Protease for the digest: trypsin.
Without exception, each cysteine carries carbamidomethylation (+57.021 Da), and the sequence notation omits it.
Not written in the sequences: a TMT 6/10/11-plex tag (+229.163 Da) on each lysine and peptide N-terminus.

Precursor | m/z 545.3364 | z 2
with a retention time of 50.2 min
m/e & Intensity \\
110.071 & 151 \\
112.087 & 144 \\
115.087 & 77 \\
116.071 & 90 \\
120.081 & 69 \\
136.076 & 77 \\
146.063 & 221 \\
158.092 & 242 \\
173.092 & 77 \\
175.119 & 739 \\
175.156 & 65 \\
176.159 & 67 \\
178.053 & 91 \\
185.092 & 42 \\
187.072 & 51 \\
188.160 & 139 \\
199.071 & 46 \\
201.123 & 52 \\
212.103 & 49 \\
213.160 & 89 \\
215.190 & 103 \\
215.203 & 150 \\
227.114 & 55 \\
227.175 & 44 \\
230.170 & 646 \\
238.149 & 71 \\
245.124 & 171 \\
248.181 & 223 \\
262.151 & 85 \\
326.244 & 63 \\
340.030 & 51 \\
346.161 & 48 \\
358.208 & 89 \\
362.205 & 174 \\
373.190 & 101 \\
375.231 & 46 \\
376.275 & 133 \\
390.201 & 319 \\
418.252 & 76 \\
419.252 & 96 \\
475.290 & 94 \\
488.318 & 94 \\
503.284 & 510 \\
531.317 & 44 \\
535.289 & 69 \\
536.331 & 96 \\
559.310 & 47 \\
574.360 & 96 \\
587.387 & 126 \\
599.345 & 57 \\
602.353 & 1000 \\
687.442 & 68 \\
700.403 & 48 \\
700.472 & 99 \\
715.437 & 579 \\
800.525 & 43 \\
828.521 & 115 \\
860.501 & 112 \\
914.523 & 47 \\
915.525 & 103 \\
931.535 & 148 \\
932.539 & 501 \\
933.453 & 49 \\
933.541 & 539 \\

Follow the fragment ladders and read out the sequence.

The precursor ion at m/z 545.3364 carries charge 2+, so its neutral mass is 1088.658 Da.

From a start of water plus a proton (19.018), the y ions read from the C-terminal end:
y1 175.119: +156.101 = R
y2 262.151: +87.032 = S
y3 375.231: +113.080 = L/I
y4 488.318: +113.087 = L/I
y5 587.387: +99.069 = V
y6 700.472: +113.085 = L/I
Whole peptide (MH+) minus the last y ion: 389.19 = C(+57.02) with the terminal +229.16

b ladder (N-terminus first), start = proton (1.007):
b1 390.201: +389.194 = C(+57.02) with the terminal +229.16
b2 503.284: +113.083 = L/I
b3 602.353: +99.069 = V
b4 715.437: +113.084 = L/I
b5 828.521: +113.084 = L/I
Gap from the last b ion to MH+ - H2O: 243.13 = perhaps R + S (order unknown)

matched_peptide = CLVILSR; calculated_mass = 1088.658 Da. The mass differences alone cannot distinguish L from I.

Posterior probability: 99%
Annotation: 112.087 -> immonium R-NH3 | 158.092 -> y_1-NH3 | 175.119 -> y_1 | 201.123 -> int LS | 213.160 -> int LV | 227.175 -> int IL | 230.170 -> tag ion | 245.124 -> y_2-NH3 | 262.151 -> y_2 | 326.244 -> int LVI | 358.208 -> y_3-NH3 | 362.205 -> a_1 | 375.231 -> y_3 | 390.201 -> b_1 | 475.290 -> a_2 | 488.318 -> y_4 | 503.284 -> b_2 | 536.331 -> p-H2O^2 | 574.360 -> a_3 | 587.387 -> y_5 | 602.353 -> b_3 | 687.442 -> a_4 | 700.472 -> y_6 | 715.437 -> b_4 | 800.525 -> a_5 | 828.521 -> b_5